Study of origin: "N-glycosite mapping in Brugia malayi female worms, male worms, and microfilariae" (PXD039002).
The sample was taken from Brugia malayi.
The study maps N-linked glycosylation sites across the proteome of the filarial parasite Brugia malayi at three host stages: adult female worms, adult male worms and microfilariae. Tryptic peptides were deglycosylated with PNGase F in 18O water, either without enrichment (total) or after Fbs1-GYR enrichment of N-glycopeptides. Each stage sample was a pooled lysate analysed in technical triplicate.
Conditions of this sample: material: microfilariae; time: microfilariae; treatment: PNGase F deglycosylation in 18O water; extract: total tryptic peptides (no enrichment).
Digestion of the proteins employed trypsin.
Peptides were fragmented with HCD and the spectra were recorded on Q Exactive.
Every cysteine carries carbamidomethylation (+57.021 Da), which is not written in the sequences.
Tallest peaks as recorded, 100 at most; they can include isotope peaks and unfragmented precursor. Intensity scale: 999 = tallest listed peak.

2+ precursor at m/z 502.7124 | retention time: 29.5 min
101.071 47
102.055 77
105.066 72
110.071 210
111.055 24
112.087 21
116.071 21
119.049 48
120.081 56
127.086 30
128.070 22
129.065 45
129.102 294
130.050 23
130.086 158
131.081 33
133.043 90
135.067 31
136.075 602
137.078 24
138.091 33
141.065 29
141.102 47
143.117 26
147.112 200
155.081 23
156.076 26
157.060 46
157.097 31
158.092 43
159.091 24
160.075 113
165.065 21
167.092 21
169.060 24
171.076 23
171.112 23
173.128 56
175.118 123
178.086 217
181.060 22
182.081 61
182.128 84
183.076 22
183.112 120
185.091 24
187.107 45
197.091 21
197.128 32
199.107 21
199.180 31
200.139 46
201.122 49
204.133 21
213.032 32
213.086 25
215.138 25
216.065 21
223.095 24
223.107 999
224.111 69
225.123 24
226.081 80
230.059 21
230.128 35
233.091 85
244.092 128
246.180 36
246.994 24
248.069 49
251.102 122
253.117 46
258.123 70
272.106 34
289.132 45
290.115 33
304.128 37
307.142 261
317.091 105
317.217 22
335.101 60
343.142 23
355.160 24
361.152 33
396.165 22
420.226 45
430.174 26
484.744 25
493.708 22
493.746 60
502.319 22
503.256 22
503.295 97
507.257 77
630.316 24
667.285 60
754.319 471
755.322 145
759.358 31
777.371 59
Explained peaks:
147.112,y1
307.142,y2
420.226,y3
507.257,y4
667.285,y5
754.319,y6
251.102,b2
129.102,y1-H2O
130.086,y1-NH3
289.132,y2-H2O
290.115,y2-NH3
233.091,b2-H2O
223.107,a2
493.708,precursor-H2O^2+
173.128,internal-SI-CO
183.112,internal-SI-H2O
201.122,internal-SI
230.059,internal-SC-H2O
248.069,internal-SC
317.091,internal-SCS-H2O
335.101,internal-SCS
343.142,internal-CSI-H2O
361.152,internal-CSI
133.043,immonium C(cam)
136.075,immonium Y
137.078,immonium Y isotope
224.111,a2 isotope
755.322,y6 isotope
Shortlist: {"SYSCSICK": 0.99}
Modifications: only the fixed ones
Formula: C40H65N11O15S2
Monoisotopic mass: 1003.4103 Da
Bonds covered: 6 of 7
Neutral mass: 1003.410 Da
Order not shown by the fragments: S1-Y2